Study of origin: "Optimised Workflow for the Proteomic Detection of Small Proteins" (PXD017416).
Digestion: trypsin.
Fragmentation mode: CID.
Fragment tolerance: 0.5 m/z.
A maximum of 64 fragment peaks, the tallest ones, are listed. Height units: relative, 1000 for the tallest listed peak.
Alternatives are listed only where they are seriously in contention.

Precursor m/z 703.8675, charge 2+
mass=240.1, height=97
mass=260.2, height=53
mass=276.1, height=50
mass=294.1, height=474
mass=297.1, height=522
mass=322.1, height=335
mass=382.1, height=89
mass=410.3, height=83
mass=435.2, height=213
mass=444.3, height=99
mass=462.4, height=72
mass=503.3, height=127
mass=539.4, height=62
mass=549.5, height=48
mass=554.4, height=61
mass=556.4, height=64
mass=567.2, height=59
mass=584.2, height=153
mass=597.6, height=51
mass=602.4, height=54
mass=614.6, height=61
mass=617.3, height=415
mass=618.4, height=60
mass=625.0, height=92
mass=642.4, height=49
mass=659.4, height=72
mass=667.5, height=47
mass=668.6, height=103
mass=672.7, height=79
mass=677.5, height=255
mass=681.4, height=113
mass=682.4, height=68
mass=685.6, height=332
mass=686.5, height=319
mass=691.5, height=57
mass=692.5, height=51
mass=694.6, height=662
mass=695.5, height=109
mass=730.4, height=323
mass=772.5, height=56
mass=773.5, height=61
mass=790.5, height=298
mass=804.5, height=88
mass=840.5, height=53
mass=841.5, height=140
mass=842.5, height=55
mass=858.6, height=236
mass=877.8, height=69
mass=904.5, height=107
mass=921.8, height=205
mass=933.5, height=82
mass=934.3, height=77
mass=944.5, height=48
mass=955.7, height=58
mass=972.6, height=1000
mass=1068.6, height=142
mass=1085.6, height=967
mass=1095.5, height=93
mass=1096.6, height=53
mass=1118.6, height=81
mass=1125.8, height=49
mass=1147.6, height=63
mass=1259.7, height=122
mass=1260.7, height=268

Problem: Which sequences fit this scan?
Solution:
#1 (cam)-TYINQLNDQIK, 85%

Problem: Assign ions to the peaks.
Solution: 260.2 -> y2, 503.3 -> y4, 617.3 -> y5, 730.4 -> y6, 858.6 -> y7, 972.6 -> y8, 1085.6 -> y9, 625.0 -> y10²⁺, 322.1 -> b2, 435.2 -> b3, 677.5 -> b5, 790.5 -> b6, 904.5 -> b7, 1147.6 -> b9, 1260.7 -> b10, 840.5 -> y7-H2O, 841.5 -> y7-NH3, 1068.6 -> y9-NH3, 659.4 -> b5-H2O, 772.5 -> b6-H2O, 773.5 -> b6-NH3, 294.1 -> a2, 694.6 -> prec-H2O²⁺, 618.4 -> y5+i, 842.5 -> y7-NH3+i

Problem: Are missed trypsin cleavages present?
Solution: Zero missed sites.

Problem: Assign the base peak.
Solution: m/z 972.6 represents y8, namely the last 8 residues (NQLNDQIK), charge 1+.